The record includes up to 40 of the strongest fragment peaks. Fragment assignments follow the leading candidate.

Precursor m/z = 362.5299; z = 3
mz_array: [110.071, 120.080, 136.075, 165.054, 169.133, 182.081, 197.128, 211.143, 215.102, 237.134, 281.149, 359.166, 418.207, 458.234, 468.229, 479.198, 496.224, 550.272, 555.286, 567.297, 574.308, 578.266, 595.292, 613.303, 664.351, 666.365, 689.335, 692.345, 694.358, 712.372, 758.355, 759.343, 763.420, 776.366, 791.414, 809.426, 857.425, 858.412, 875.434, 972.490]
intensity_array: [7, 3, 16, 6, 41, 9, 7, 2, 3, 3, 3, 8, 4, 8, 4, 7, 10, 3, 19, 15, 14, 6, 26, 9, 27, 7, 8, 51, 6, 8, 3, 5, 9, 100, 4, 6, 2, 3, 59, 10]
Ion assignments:
- 776.366: y6+
- 875.434: y7+
- 692.345: int. PVSDRH
- 169.133: int. PV-CO
- 555.286: int. PVSDR
- 136.075: Imm-Y
- 574.308: y4+
- 496.224: int. SDRH
- 972.490: y8+
- 182.081: y1+
- 689.335: y5+
- 359.166: int. SDR
- 458.234: int. VSDR
- 110.071: Imm-H
- 197.128: int. PV
- 759.343: y6-NH3+
- 418.207: y3+
- 281.149: y2+
- 858.412: y7-NH3+
- 237.134: int. HV
- 758.355: y6-H2O+
- 857.425: y7-H2O+
- 211.143: b2+
ID: LPVSDRHVY [very high, 99%]
Formula: C49H76N14O14
Error: +1.2 ppm
Bond coverage: 8 of 8
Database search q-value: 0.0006
Protein match: Zinc finger homeobox protein 3 (ZFHX3, Q15911)
Location: 1391-1399
Measured neutral mass: 1084.568 Da
Stretches of unproven order: none

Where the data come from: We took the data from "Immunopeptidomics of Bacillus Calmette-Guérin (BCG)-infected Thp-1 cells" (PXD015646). Sample conditions: organism: Homo sapiens infected with Mycobacterium bovis BCG; strain: THP-1; material: macrophage-like cells (PMA-differentiated); treatment: infection with BCG-GFP; extract: HLA class I-bound peptides (W6/32 immunoprecipitation); fraction: pooled even HPLC fractions. No digest: the peptides were measured without adding a protease. Instrument: Orbitrap Fusion Lumos.